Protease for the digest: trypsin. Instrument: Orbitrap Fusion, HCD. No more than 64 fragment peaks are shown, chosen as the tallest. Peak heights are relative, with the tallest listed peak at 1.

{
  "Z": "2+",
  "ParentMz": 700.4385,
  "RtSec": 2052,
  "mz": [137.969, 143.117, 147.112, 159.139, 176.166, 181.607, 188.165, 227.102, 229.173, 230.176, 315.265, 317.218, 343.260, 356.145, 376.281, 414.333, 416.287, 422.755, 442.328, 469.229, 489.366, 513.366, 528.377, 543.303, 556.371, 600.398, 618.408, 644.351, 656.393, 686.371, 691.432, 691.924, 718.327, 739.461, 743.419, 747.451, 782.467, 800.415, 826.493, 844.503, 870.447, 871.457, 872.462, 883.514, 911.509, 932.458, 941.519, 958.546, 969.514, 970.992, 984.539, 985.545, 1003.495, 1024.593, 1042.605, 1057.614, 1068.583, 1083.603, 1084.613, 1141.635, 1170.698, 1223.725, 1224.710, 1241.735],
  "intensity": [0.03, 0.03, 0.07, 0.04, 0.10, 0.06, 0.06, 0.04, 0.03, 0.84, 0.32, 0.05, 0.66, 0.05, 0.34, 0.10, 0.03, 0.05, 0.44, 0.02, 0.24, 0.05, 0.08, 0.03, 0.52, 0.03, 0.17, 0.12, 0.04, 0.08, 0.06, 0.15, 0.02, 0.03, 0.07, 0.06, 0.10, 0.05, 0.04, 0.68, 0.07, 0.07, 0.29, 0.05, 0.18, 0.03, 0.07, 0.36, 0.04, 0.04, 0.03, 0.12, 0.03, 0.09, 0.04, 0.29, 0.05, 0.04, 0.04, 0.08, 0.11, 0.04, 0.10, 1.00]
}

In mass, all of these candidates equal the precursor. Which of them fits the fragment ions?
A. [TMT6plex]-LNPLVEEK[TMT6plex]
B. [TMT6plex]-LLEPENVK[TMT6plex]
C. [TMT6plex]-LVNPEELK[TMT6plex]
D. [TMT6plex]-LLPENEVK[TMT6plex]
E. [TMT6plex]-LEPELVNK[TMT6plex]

It's C: [TMT6plex]-LVNPEELK[TMT6plex].

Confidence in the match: firm
Marked peaks:
227.102	PE internal
315.265	a1
343.260	b1
376.281	y1
414.333	a2
422.755	y5(2+)
442.328	b2
469.229	PEEL internal
489.366	y2
528.377	a3
556.371	b3
600.398	y3-H2O
618.408	y3
691.432	parent-H2O(2+)
691.924	parent-NH3(2+)
747.451	y4
782.467	b5
826.493	y5-H2O
844.503	y5
883.514	a6
911.509	b6
941.519	y6-NH3
958.546	y6
1024.593	b7
1057.614	y7